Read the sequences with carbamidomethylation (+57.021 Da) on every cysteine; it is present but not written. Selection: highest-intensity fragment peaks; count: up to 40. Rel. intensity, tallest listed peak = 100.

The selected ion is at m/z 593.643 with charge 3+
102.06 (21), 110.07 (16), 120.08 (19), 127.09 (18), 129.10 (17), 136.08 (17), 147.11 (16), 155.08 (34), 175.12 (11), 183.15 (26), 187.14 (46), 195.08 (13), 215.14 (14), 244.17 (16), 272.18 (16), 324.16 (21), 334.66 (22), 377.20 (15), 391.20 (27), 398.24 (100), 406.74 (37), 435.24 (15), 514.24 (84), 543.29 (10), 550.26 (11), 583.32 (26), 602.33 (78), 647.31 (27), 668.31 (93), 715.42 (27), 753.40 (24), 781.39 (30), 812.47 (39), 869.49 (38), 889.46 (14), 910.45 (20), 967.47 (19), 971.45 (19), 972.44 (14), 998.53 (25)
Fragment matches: y1 +K at 147.11, y2 +P at 244.17, y4 +PG at 398.24, y6 +GF at 602.33, y7 +I at 715.42, y8 +P at 812.47, y8++ at 406.74, y9 +G at 869.49, y10 +E at 998.53, b5 at 514.24, b7 +PG at 668.31, b7++ at 334.66, b8 +I at 781.39, b8++ at 391.20, b9 +E at 910.45, b10 +G at 967.47, y1-H2O at 129.10, a8 at 753.40, PG-CO internal at 127.09, PG internal at 155.08, immonium E at 102.06, immonium F at 120.08
Sequence: GRQGDPGIEGPIGFPGPK
Probability correct: 99%
Calculated monoisotopic mass: 1777.9111 Da
Explained intensity: 71%
Bond coverage: 10 of 17
Protein: Collagen alpha-2(VI) chain (COL6A2, P12110)
Residues the ladder does not order: G1-D5, P6-G7, G13-F14, P15-G16

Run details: The material is from Homo sapiens. Sample details: material: cells; extract: HLA class I bound peptides (immunoprecipitation); fraction: SCX fraction 2. Fragmentation mode: HCD.